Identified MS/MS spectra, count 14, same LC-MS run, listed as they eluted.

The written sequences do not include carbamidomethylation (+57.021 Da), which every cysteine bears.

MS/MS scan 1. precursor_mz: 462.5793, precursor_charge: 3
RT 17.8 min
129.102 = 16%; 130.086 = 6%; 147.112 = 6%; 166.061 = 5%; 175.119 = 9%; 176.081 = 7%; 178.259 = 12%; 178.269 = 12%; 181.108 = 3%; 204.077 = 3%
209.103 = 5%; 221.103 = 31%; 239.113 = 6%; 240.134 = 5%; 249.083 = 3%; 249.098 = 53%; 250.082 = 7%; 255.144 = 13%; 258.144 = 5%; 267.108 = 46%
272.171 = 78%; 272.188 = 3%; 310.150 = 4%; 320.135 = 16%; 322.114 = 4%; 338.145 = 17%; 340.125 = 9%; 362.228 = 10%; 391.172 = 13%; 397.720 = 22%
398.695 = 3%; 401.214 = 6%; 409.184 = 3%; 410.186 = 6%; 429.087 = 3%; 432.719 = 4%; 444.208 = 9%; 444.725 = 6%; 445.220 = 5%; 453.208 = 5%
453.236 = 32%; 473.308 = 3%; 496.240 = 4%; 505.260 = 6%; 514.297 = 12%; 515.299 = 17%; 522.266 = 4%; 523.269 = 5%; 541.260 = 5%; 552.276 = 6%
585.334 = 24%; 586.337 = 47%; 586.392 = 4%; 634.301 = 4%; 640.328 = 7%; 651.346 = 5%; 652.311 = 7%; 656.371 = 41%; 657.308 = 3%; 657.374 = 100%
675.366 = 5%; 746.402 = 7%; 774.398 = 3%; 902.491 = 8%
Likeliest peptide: KDEAPVADGVEKK
Assignment confidence: 90%
Next best: none found
Modified residues: none | Calculated mass: 1384.7198 Da | Observed mass: 1384.716 Da
Assignments: 129.102 y1-H2O+ | 444.208 b4+ | 746.402 y7+ | 640.328 b6+ | 147.112 y1+ | 130.086 y1-NH3+ | 675.366 y6+ | 541.260 b5+
Likely also present: EHAALEPR/2 at m/z 461.74, with 175.119 y1+ | 267.108 b2+ | 272.171 y2+ | 338.145 b3+ | 401.214 y3+ | 409.184 b4+ | 514.297 y4+ | 522.266 b5+ | 585.334 y5+ | 656.371 y6+

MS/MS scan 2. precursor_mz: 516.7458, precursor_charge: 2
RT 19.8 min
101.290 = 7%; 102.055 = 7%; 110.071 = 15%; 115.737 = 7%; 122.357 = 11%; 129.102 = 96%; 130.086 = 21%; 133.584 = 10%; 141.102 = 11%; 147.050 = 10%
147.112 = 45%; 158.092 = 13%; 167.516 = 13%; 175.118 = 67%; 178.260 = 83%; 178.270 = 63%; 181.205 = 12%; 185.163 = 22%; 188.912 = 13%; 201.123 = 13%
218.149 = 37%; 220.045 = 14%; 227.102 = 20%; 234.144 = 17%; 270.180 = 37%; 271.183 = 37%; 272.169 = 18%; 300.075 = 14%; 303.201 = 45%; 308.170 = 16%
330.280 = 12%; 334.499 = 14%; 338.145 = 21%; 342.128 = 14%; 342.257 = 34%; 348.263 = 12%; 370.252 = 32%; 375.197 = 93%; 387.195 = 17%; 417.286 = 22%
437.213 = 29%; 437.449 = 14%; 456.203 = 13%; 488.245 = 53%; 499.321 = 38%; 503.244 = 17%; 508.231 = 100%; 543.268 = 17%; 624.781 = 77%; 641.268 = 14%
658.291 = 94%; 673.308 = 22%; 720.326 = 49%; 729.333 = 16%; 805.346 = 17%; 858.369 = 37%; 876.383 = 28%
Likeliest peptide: RAWEDAER
Assignment confidence: 99%
Next best: none found
Modified residues: none | Calculated mass: 1031.4785 Da | Observed mass: 1031.477 Da
Assignments: 508.231 p-NH3++ | 658.291 b5+ | 375.197 y3+ | 175.118 y1+ | 858.369 b7+ | 876.383 y7+ | 805.346 y6+ | 543.268 b4+ | 729.333 b6+ | 641.268 b5-NH3+ | 158.092 y1-NH3+ | 102.055 E immonium

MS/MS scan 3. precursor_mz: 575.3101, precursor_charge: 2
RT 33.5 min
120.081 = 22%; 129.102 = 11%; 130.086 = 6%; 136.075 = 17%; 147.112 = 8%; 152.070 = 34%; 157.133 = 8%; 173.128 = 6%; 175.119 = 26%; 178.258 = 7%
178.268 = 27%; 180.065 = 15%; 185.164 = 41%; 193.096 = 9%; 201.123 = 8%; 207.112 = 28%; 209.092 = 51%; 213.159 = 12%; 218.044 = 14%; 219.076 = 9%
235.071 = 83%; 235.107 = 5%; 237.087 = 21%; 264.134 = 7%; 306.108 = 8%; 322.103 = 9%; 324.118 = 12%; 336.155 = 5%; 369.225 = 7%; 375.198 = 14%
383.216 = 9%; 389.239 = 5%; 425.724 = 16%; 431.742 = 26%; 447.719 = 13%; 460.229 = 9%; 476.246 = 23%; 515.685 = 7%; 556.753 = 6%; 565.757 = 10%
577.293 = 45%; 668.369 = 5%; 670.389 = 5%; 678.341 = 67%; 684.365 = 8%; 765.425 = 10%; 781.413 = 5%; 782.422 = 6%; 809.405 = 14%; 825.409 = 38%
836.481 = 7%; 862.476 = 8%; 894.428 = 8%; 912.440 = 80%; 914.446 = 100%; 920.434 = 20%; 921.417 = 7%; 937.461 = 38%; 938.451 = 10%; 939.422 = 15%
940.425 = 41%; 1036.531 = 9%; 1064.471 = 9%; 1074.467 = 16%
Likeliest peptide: IVQEYQLEK
Assignment confidence: 90%
Next best: none found
Modified residues: none | Calculated mass: 1148.6077 Da | Observed mass: 1148.606 Da
Assignments: 185.164 a2+ | 937.461 y7+ | 920.434 y7-NH3+ | 136.075 Y immonium | 809.405 y6+ | 213.159 b2+ | 129.102 y1-H2O+ | 460.229 y7-H2O++ | 1036.531 y8+ | 147.112 y1+ | 130.086 y1-NH3+ | 389.239 y3+

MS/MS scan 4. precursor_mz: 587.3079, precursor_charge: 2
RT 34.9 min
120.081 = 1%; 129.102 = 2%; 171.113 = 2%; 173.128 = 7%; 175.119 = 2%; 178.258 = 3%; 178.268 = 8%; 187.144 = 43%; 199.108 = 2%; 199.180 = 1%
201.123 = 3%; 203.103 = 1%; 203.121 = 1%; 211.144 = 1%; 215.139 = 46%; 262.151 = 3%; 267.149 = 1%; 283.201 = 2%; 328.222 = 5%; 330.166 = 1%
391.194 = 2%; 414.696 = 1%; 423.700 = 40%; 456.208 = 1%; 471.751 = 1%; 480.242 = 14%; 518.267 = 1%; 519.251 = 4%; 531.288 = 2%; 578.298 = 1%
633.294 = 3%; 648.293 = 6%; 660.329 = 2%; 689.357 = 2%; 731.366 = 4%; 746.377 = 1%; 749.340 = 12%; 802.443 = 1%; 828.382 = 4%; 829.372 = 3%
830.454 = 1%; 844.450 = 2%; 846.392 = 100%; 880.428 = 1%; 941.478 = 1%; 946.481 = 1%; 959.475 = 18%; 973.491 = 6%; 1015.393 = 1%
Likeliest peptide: TLLPTEQESR
Assignment confidence: 99%
Next best: none found
Modified residues: none | Calculated mass: 1172.6037 Da | Observed mass: 1172.601 Da
Assignments: 846.392 y7+ | 215.139 b2+ | 187.144 a2+ | 423.700 y7++ | 959.475 y8+ | 480.242 y8++ | 749.340 y6+ | 648.293 y5+ | 328.222 b3+ | 519.251 y4+ | 828.382 y7-H2O+ | 262.151 y2+ | 829.372 y7-NH3+ | 199.108 internal-PT | 171.113 internal-PT-CO | 175.119 y1+ | 391.194 y3+ | 414.696 y7-H2O++ | 211.144 internal-LP | 456.208 internal-PTEQ | 578.298 p-H2O++

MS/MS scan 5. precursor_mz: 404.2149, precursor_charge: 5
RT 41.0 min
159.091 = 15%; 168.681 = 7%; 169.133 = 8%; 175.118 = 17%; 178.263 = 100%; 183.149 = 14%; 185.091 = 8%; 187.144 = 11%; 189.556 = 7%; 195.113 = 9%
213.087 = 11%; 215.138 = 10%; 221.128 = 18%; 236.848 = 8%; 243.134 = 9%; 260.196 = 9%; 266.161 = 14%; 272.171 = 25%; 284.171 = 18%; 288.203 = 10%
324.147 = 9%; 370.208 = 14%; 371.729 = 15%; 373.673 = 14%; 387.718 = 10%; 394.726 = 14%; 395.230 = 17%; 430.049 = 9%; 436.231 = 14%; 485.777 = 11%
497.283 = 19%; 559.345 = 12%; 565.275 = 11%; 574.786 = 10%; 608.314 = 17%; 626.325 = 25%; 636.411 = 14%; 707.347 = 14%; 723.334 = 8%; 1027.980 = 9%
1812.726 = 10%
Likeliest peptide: IETWHKPDLGTLENVHK
Assignment confidence: 90%
Next best: none found
Modified residues: none | Calculated mass: 2016.0429 Da | Observed mass: 2016.038 Da
Assignments: 626.325 y5+ | 497.283 y4+ | 284.171 y2+ | 608.314 y5-H2O+ | 159.091 W immonium | 266.161 y2-H2O+ | 370.208 y6++ | 215.138 a2+ | 243.134 b2+

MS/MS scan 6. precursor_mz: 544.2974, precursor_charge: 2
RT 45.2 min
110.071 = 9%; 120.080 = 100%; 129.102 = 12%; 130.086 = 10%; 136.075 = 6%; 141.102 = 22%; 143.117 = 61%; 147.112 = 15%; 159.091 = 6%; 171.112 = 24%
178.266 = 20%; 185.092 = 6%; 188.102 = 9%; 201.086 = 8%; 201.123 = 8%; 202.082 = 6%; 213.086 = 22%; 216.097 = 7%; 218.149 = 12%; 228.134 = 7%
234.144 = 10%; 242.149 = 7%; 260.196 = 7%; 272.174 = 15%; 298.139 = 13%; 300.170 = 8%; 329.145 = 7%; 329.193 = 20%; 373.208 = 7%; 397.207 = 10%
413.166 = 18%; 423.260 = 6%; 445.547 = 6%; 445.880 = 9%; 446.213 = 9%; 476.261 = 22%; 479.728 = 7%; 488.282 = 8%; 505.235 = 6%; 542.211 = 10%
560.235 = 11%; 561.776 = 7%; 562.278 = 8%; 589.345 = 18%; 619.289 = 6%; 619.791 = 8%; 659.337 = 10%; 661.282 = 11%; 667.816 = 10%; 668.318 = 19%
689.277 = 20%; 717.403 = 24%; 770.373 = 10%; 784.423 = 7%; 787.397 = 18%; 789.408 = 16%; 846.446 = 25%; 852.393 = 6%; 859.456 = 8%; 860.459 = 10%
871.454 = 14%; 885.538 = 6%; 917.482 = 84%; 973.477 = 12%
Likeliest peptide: AVAEQLFGPR
Assignment confidence: 99%
Next best: none found
Modified residues: none | Calculated mass: 1086.5822 Da | Observed mass: 1086.580 Da
Assignments: 120.080 F immonium | 917.482 y8+ | 143.117 a2+ | 846.446 y7+ | 171.112 b2+ | 717.403 y6+ | 476.261 y4+ | 329.193 y3+ | 589.345 y5+ | 272.174 y2+ | 201.086 internal-AE | 329.145 internal-AEQ | 242.149 b3+
Likely also present: IWQYVYSK/2 at m/z 543.78, with 147.112 y1+ | 234.144 y2+ | 300.170 b2+ | 397.207 y3+ | 659.337 y5+ | 787.397 y6+ | 973.477 y7+

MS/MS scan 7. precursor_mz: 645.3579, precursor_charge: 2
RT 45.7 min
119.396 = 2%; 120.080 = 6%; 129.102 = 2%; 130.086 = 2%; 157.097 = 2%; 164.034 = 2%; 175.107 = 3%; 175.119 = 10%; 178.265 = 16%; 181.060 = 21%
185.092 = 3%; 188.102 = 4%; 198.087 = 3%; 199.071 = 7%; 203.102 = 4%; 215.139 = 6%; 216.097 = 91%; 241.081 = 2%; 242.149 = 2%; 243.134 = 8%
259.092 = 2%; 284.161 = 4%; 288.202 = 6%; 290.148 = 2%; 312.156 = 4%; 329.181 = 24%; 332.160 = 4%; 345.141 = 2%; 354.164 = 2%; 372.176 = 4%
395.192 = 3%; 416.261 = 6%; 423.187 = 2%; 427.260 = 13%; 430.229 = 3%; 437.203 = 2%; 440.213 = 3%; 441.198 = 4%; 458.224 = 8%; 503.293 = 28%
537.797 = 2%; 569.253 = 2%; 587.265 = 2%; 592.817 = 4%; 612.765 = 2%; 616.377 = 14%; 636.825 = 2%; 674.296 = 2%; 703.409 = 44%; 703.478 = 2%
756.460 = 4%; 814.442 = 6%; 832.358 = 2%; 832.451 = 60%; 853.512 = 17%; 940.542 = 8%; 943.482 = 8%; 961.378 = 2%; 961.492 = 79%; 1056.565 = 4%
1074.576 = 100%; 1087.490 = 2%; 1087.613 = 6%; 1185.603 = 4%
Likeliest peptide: TTFSPPVVAATAK
Assignment confidence: 90%
Next best: none found
Modified residues: none | Calculated mass: 1288.7027 Da | Observed mass: 1288.701 Da
Assignments: 853.512 y9+ | 427.260 y9++ | 940.542 y10+ | 1087.613 y11+ | 120.080 F immonium | 203.102 b2+ | 332.160 b3-H2O+ | 756.460 y8+ | 185.092 b2-H2O+ | 175.107 a2+ | 130.086 y1-NH3+ | 129.102 y1-H2O+ | 437.203 b4+

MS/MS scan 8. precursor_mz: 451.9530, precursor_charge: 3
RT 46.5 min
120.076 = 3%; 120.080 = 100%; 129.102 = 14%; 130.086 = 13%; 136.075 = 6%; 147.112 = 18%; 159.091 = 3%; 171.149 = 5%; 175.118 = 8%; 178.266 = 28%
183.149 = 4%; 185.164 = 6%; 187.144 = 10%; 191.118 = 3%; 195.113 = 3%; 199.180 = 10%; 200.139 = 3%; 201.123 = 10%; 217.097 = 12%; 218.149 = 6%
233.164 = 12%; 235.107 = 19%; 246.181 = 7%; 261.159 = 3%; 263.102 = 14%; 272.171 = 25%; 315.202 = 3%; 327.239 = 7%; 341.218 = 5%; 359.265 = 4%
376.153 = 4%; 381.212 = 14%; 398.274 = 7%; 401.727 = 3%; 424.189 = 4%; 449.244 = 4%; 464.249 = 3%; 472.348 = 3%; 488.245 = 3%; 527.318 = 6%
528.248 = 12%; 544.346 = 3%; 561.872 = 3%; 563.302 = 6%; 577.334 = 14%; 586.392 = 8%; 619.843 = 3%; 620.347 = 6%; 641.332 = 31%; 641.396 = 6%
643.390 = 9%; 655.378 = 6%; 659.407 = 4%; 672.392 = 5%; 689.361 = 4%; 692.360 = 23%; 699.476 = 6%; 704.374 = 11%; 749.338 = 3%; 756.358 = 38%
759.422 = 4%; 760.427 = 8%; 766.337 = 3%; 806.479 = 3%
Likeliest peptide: KVVAEQLNLLVK
Assignment confidence: 90%
Next best: none found
Modified residues: none | Calculated mass: 1352.8391 Da | Observed mass: 1352.837 Da
Assignments: 147.112 y1+ | 129.102 y1-H2O+ | 130.086 y1-NH3+ | 586.392 y5+ | 398.274 b4+ | 246.181 y2+ | 327.239 b3+ | 655.378 b6+ | 699.476 y6+ | 527.318 b5+ | 359.265 y3+ | 472.348 y4+

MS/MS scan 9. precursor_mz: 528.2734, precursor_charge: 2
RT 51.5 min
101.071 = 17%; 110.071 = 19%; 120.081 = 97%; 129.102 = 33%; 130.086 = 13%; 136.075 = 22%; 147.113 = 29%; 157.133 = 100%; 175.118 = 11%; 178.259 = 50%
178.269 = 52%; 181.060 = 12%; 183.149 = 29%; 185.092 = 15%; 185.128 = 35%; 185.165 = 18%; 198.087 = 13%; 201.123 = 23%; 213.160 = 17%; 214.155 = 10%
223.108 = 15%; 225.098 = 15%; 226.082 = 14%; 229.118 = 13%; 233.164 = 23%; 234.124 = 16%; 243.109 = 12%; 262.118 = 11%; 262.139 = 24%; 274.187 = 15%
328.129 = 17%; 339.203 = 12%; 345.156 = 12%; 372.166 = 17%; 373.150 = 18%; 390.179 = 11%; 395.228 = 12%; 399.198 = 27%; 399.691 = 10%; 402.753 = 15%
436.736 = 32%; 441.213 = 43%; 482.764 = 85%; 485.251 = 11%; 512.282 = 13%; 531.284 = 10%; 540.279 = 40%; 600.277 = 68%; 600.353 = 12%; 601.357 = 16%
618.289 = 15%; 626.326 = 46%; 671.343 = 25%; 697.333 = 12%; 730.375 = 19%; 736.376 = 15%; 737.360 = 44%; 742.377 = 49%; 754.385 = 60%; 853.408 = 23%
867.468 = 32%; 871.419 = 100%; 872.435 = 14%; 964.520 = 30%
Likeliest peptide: ALEAFETFK
Assignment confidence: 99%
Next best: none found
Modified residues: none | Calculated mass: 1054.5335 Da | Observed mass: 1054.532 Da
Assignments: 157.133 a2+ | 871.419 y7+ | 120.081 F immonium | 742.377 y6+ | 185.128 b2+ | 129.102 y1-H2O+ | 147.113 y1+ | 671.343 y5+ | 853.408 y7-H2O+ | 130.086 y1-NH3+ | 395.228 y3+
Likely also present: QNFIDPLQNLHDK/3 at m/z 527.94, with 243.109 b2+ | 262.139 y2+ | 390.179 b3+ | 399.198 y3+ | 512.282 y4+ | 618.289 b5+ | 626.326 y5+ | 754.385 y6+ | 867.468 y7+ | 964.520 y8+

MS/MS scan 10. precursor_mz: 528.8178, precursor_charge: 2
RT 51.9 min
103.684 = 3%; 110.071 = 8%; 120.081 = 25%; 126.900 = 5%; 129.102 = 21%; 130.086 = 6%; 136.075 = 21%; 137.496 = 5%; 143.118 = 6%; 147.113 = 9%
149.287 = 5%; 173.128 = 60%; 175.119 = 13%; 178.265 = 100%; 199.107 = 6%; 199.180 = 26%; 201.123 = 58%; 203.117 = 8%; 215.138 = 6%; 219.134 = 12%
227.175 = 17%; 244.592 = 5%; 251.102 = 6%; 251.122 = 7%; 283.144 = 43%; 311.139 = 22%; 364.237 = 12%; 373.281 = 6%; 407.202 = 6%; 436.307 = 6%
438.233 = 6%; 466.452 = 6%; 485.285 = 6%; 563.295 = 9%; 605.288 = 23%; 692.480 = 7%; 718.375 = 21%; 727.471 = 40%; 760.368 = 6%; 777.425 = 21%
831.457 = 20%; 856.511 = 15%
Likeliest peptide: SLEPSGILLK
Assignment confidence: 90%
Next best: none found
Modified residues: none | Calculated mass: 1055.6227 Da | Observed mass: 1055.621 Da
Assignments: 173.128 a2+ | 201.123 b2+ | 727.471 y7+ | 129.102 y1-H2O+ | 856.511 y8+ | 364.237 y7++ | 147.113 y1+ | 373.281 y3+ | 130.086 y1-NH3+

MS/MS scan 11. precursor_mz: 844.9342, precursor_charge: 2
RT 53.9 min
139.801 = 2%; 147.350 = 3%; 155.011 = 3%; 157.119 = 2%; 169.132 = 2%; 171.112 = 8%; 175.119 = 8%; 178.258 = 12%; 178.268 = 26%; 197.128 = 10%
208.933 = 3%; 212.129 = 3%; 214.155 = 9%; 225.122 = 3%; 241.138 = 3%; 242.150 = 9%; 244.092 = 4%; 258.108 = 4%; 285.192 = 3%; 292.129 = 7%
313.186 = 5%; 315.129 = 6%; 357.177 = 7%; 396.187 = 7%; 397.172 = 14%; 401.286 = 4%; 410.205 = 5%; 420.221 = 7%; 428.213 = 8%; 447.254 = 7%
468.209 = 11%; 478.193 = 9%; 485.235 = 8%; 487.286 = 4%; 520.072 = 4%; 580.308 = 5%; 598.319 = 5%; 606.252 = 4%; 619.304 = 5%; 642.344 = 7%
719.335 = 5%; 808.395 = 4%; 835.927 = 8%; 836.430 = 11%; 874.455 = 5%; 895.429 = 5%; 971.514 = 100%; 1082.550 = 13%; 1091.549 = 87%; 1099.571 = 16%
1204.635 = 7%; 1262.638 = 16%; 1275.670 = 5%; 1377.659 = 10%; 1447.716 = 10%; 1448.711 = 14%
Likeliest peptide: NLADALSGLIEEKCR
Assignment confidence: 90%
Next best: none found
Modified residues: only the fixed ones | Calculated mass: 1687.8563 Da | Observed mass: 1687.854 Da
Assignments: 1091.549 y9+ | 397.172 b4-NH3+ | 468.209 b5-NH3+ | 836.430 p-H2O++ isotope | 175.119 y1+ | 835.927 p-H2O++ | 485.235 b5+ | 1204.635 y10+ | 396.187 b4-H2O+ | 1275.670 y11+ | 580.308 b6-H2O+ | 598.319 b6+ | 258.108 internal-ADA
Likely also present: IGAADYQPTEQDILR/2 at m/z 845.42, with 171.112 b2+ | 242.150 b3+ | 313.186 b4+ | 401.286 y3+ | 428.213 b5+ | 719.335 b7+ | 971.514 y8+ | 1099.571 y9+ | 1262.638 y10+ | 1377.659 y11+

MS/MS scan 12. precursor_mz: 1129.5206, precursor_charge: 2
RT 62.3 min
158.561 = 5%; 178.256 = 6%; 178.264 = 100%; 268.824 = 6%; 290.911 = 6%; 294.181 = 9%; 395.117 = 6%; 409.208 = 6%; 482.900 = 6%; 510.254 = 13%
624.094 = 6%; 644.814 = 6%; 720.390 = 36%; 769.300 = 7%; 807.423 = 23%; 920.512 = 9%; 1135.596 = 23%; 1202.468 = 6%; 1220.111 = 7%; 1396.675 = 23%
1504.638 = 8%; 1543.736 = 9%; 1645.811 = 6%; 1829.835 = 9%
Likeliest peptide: GENQGQTFTCGSALSPITDFK
Assignment confidence: 90%
Next best: none found
Modified residues: only the fixed ones | Calculated mass: 2257.0321 Da | Observed mass: 2257.027 Da
Assignments: 720.390 y6+ | 1396.675 y13+ | 807.423 y7+ | 1135.596 y11+ | 510.254 y4+ | 920.512 y8+ | 294.181 y2+ | 1543.736 y14+ | 409.208 y3+

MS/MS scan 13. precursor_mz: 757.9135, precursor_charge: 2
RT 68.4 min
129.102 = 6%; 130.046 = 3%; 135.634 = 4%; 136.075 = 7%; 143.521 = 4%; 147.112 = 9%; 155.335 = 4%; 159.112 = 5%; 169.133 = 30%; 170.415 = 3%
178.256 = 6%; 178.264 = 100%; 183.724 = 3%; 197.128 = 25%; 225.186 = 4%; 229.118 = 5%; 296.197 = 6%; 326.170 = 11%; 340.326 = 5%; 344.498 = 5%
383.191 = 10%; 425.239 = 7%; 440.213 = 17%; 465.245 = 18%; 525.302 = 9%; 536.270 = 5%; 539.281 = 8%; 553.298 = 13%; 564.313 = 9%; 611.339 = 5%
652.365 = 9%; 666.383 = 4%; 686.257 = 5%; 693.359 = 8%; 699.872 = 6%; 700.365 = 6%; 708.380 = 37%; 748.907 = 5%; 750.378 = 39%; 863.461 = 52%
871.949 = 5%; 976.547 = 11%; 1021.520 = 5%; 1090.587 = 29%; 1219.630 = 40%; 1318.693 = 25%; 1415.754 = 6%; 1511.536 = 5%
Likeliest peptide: VPVENILGEVGGGFK
Assignment confidence: 99%
Next best: none found
Modified residues: none | Calculated mass: 1513.8140 Da | Observed mass: 1513.812 Da
Assignments: 863.461 y9+ | 1219.630 y12+ | 750.378 y8+ | 708.380 y14++ | 169.133 a2+ | 1090.587 y11+ | 1318.693 y13+ | 197.128 b2+ | 465.245 y5+ | 440.213 internal-PVEN | 553.298 internal-PVENI | 326.170 internal-PVE | 976.547 y10+ | 564.313 y6+ | 652.365 b6+ | 147.112 y1+ | 693.359 y7+ | 539.281 b5+ | 425.239 b4+ | 699.872 y14-NH3++ | 296.197 b3+ | 1415.754 y14+ | 129.102 y1-H2O+ | 748.907 p-H2O++ | 229.118 internal-VE | 666.383 internal-PVENIL

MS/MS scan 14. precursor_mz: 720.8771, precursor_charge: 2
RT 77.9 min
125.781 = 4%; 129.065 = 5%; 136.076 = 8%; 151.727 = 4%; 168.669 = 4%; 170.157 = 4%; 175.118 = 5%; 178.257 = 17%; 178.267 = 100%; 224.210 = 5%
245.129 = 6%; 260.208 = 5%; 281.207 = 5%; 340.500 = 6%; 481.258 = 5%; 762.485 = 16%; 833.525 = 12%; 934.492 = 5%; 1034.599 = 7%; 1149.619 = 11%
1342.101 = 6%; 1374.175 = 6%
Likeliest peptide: GSFDSNAFTLLLR
Assignment confidence: 90%
Next best: none found
Modified residues: none | Calculated mass: 1439.7409 Da | Observed mass: 1439.740 Da
Assignments: 762.485 y6+ | 833.525 y7+ | 1149.619 y10+ | 1034.599 y9+ | 175.118 y1+

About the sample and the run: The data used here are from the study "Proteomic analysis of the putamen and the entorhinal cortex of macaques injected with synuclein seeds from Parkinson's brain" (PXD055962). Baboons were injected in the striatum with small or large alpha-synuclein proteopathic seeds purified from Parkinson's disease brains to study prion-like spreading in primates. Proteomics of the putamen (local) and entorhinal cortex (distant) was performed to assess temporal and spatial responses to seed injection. Recorded for this sample: organism: Papio (baboon). Digestion: trypsin. Peptides were fragmented with HCD and the spectra were recorded on Orbitrap Fusion Lumos.